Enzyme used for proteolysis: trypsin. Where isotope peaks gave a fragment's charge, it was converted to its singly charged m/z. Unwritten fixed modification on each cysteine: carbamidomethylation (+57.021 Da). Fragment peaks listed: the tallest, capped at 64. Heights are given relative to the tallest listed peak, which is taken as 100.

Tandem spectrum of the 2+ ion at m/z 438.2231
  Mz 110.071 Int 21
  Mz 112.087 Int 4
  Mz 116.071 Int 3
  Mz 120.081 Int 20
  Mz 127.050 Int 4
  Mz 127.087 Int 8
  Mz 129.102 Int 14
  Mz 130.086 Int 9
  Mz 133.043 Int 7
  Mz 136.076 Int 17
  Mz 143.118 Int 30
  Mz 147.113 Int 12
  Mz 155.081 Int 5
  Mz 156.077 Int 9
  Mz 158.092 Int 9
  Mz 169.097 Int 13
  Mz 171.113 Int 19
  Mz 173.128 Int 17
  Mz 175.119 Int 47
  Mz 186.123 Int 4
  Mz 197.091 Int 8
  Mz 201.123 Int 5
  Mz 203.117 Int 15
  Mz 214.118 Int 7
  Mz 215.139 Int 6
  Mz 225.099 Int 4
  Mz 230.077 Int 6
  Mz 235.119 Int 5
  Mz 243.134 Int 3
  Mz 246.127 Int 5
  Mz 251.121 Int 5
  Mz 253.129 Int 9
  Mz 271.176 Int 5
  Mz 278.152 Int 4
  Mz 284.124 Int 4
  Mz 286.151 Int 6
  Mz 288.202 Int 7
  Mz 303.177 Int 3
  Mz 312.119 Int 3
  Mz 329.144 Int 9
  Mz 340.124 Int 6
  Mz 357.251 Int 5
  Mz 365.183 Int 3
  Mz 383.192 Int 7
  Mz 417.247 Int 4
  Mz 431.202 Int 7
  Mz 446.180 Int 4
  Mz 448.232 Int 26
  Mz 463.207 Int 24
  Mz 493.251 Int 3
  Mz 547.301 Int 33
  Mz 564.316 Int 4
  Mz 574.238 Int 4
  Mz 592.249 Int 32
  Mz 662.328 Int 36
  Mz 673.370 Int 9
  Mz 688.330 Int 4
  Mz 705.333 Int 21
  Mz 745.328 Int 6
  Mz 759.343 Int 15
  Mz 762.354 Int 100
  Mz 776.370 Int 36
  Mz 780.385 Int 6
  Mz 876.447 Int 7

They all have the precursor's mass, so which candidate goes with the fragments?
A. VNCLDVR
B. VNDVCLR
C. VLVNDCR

B fits best.

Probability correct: 0.99
Fragment annotation:
112.087  immonium R-NH3
133.043  immonium C(cam)
158.092  y1-NH3
175.119  y1
186.123  a2
197.091  b2-NH3
214.118  b2
271.176  y2-NH3
288.202  y2
312.119  b3-NH3
329.144  b3
431.202  y3-NH3
448.232  y3
547.301  y4
662.328  y5
759.343  y6-NH3
776.370  y6